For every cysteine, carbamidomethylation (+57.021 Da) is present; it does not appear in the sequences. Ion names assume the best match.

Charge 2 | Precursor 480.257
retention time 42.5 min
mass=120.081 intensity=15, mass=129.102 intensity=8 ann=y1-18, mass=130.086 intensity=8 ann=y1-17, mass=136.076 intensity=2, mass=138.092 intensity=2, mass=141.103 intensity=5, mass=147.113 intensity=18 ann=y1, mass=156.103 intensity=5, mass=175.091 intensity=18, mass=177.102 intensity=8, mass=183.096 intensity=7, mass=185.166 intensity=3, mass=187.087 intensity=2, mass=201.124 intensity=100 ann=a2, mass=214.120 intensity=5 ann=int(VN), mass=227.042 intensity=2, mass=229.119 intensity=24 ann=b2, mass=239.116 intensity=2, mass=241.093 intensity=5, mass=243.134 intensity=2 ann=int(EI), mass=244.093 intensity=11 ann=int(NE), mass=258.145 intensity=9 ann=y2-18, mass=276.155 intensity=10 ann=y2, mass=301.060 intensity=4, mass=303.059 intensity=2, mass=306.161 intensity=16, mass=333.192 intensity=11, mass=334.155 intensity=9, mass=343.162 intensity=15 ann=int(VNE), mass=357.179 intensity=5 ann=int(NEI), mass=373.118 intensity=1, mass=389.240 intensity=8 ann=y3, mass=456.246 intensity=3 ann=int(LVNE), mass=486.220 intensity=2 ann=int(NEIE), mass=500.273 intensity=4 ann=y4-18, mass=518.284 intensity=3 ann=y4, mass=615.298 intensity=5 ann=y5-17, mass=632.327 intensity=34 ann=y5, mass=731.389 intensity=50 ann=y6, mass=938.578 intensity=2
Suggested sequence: DLVNEIEK
How sure: 99%
PTMs: none | Elemental formula: C41H70N10O16 | Calculated monoisotopic mass: 958.4971 Da | Explained intensity: 73% | Backbone bonds with an ion: 6 of 7 | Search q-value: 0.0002 | From protein: Response regulator receiver protein CpdR (cpdR, Q2YIF7) | Taxon: Brucella abortus

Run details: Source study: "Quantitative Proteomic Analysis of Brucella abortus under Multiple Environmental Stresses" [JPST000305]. Origin (species): Brucella abortus. Recorded for this sample: strain: 104-M; material: cells. Proteolytic enzyme: trypsin. The data come from Q Exactive.